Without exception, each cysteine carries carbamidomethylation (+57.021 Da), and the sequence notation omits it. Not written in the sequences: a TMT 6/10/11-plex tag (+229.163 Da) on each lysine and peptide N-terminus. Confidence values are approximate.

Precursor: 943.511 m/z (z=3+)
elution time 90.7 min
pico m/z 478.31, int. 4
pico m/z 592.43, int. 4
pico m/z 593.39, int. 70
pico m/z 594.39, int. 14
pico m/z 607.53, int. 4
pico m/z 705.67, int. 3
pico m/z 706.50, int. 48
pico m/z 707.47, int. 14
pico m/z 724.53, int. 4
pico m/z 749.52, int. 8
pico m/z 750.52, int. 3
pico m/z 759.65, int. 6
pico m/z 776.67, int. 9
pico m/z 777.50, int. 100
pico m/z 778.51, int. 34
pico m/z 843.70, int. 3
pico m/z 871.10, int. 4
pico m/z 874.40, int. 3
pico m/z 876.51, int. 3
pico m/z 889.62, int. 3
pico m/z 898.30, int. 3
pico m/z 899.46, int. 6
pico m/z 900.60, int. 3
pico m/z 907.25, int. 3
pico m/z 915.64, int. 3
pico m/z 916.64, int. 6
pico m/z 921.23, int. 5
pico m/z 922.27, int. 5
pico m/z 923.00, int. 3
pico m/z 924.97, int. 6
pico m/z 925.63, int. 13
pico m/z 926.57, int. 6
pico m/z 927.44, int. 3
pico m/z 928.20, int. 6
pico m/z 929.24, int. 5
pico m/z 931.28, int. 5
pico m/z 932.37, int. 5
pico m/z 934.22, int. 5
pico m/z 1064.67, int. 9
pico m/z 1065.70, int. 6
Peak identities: y9 1064.67 | y9 M+1 1065.70
What it could be: {"QALIDNSLELYFQPQVDLVTHR": 0.60}
Neutral mass: 2827.511 Da

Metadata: Sample: Synechococcus elongatus PCC 7942 = FACHB-805. Sample conditions: strain: PCC 7942; time: dawn; extract: insoluble pellet fraction. enzyme=trypsin. How were the spectra acquired? On Orbitrap Fusion Lumos, using CID. Low-resolution MS/MS; allow 0.5 m/z on fragment masses.